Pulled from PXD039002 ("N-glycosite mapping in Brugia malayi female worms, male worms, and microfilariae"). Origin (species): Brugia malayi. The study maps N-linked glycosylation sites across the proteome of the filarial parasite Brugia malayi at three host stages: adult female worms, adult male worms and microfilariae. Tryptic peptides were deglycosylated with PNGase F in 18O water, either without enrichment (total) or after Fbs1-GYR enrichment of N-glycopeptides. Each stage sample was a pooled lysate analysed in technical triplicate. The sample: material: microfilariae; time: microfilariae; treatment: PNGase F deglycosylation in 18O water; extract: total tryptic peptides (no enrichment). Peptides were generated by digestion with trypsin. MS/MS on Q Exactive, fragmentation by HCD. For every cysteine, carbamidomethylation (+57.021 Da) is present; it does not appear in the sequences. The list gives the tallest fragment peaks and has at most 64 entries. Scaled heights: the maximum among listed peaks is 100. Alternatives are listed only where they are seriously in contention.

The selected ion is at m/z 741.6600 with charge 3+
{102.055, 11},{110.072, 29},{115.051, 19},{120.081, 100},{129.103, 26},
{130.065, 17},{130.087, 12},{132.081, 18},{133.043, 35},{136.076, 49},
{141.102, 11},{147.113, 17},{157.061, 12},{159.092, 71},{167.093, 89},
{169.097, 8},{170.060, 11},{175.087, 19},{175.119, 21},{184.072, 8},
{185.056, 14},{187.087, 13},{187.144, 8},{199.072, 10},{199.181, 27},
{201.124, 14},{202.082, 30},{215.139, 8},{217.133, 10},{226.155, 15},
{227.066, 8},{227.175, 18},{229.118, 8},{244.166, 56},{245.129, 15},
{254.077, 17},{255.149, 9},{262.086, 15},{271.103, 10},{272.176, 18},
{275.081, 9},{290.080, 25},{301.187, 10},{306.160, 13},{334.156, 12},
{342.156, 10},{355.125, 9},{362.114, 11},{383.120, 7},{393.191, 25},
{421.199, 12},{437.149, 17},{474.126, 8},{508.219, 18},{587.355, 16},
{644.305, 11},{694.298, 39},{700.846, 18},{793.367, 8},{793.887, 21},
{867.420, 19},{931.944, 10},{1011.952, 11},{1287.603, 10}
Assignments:
m/z 120.081: imm F
m/z 133.043: imm C(cam)
m/z 136.076: imm Y
m/z 159.092: imm W
m/z 175.119: y1
m/z 199.181: a2
m/z 227.175: b2
m/z 306.160: y2
m/z 393.191: y3
m/z 508.219: y4
m/z 694.298: y5
m/z 793.367: y6
Putative peptide: LLFAGYDDFNCNVWDSMR (90%)
Molecular formula: C99H139N25O30S2
Calculated mass: 2221.9561 Da
Mass error: +0.9 ppm
Matched intensity: 34%
Cleavages seen: 7 of 17
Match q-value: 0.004
Protein match: Guanine nucleotide-binding protein subunit beta-1 (bma-gpb-1, A0A0K0J9V3)
Location: 284-301
Organism: Brugia malayi
Order not shown by the fragments: F3-N12